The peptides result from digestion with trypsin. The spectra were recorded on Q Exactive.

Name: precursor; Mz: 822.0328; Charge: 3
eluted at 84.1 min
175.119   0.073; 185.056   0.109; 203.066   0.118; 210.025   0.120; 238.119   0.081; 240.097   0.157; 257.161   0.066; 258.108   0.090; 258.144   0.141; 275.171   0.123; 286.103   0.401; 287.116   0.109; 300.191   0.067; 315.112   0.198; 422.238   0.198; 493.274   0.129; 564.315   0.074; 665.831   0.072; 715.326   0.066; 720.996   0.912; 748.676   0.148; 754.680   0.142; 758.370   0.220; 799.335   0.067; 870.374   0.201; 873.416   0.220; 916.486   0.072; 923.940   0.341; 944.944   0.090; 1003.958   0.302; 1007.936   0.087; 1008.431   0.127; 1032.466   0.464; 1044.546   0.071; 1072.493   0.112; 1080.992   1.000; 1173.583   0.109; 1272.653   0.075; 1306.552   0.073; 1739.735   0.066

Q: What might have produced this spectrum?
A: DSTPGC(+57.02)TTEGQGFRDQYAAFQK
Est. probability: 0.99

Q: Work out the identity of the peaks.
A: 275.171 y2+, 422.238 y3+, 493.274 y4+, 564.315 y5+, 665.831 y11++, 758.370 y13++, 873.416 y15++, 923.940 y16++, 1003.958 y17++, 1032.466 y18++, 1080.992 y19++, 720.996 y19+++, 754.680 y20+++, 203.066 b2+, 257.161 y2-H2O+, 258.144 y2-NH3+, 185.056 b2-H2O+, 286.103 b3-H2O+, 315.112 internal PGC(+57.02)